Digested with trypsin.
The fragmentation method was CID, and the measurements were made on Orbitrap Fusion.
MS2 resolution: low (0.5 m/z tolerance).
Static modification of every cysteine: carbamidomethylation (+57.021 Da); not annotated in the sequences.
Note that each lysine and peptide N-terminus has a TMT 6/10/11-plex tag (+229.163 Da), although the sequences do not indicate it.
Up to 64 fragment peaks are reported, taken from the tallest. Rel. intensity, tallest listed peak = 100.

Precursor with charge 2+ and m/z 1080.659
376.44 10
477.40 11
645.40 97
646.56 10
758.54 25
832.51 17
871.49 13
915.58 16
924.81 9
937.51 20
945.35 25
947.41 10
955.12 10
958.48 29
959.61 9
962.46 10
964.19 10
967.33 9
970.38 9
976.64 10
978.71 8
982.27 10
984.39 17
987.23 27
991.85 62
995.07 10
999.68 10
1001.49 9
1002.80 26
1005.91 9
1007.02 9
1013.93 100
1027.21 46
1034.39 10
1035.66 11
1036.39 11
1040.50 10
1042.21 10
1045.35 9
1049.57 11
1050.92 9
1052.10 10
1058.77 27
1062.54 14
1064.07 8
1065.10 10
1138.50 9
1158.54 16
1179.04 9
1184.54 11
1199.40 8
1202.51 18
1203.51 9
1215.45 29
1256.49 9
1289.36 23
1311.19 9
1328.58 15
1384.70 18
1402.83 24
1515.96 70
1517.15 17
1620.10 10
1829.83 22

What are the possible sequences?
TPIGSFLGSLSLLPATK 99%

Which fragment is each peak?
477.40 = y2, 645.40 = y4, 646.56 = y4 M+1, 758.54 = y5, 832.51 = b6, 871.49 = y6, 915.58 = y16^2, 945.35 = b7, 958.48 = y7, 959.61 = y7 M+1, 984.39 = b8-H2O, 1158.54 = y9, 1184.54 = b10-H2O, 1202.51 = b10, 1203.51 = b10 M+1, 1215.45 = y10, 1328.58 = y11, 1384.70 = b12-H2O, 1402.83 = b12, 1515.96 = b13, 1517.15 = b13 M+1, 1829.83 = y16